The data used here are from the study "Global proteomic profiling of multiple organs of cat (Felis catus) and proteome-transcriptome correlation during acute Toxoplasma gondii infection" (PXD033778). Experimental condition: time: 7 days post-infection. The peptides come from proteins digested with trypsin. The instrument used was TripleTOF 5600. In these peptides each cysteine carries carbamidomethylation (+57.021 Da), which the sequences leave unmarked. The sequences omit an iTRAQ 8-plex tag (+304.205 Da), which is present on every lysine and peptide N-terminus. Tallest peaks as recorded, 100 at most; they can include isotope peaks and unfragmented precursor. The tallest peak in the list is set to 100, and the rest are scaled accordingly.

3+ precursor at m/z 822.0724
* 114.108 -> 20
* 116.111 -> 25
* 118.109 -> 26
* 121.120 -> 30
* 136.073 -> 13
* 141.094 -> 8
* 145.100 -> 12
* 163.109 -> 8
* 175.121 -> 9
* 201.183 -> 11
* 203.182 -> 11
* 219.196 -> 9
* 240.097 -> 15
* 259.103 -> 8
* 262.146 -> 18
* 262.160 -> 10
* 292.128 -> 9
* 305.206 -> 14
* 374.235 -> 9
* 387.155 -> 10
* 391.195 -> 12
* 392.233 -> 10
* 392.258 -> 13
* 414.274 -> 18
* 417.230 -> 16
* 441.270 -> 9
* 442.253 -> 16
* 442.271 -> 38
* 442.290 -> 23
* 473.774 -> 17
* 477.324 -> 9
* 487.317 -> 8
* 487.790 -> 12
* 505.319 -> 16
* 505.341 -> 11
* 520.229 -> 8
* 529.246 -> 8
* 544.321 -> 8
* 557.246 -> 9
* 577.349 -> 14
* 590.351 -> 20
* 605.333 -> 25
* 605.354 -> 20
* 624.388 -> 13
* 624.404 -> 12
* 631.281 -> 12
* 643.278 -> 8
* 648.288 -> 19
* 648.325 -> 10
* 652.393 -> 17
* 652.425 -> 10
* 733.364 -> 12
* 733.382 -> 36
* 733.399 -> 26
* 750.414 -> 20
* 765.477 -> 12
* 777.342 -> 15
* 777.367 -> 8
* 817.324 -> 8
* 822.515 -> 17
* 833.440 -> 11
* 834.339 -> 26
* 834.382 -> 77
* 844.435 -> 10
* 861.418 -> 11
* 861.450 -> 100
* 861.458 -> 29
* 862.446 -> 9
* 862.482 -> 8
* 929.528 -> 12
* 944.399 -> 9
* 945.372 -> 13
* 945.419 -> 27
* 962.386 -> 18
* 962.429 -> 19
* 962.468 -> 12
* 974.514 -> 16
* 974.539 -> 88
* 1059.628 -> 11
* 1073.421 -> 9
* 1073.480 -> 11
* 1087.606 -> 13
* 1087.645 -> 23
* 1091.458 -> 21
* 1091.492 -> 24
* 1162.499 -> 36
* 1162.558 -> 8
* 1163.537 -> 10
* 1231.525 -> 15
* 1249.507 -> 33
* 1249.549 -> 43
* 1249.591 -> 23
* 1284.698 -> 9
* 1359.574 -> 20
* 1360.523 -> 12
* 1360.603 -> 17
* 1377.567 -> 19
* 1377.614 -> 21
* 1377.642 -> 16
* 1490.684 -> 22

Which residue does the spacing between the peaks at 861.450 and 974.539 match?
The gap comes to 113.089. The residue that fits is leucine or isoleucine (L/I), residue mass 113.084.

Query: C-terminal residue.
R = arginine.

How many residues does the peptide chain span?
Peptide length = 18 residues.

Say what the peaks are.
m/z 175.121: y1 +R
m/z 391.195: y3 +ES
m/z 520.229: y4 +E
m/z 648.288: y5 +Q
m/z 777.342: y6 +E
m/z 962.429: y8 +QG
m/z 1091.458: y9 +E
m/z 1162.499: y10 +A
m/z 1249.549: y11 +S
m/z 1377.567: y12 +Q
m/z 1490.684: y13 +L
m/z 442.271: b1 +H
m/z 605.333: b2 +Y
m/z 733.399: b3 +Q
m/z 861.450: b4 +Q
m/z 974.539: b5 +L
m/z 1087.606: b6 +L
m/z 544.321: b6++
m/z 844.435: b12++
m/z 631.281: y5-NH3
m/z 817.324: y7-NH3
m/z 944.399: y8-H2O
m/z 945.372: y8-NH3
m/z 1231.525: y11-H2O
m/z 1359.574: y12-H2O
m/z 1284.698: b8-H2O
m/z 414.274: a1
m/z 577.349: a2
m/z 1059.628: a6
m/z 136.073: immonium Y
m/z 114.108: tag reporter
m/z 116.111: tag reporter
m/z 118.109: tag reporter
m/z 121.120: tag reporter
m/z 862.446: b4 13C

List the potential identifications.
HYQQLLQSAEQGEQEESR
Estimated probability: 0.99

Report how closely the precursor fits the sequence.
The mass error is +0.8 ppm, as the calculated m/z is 822.0717.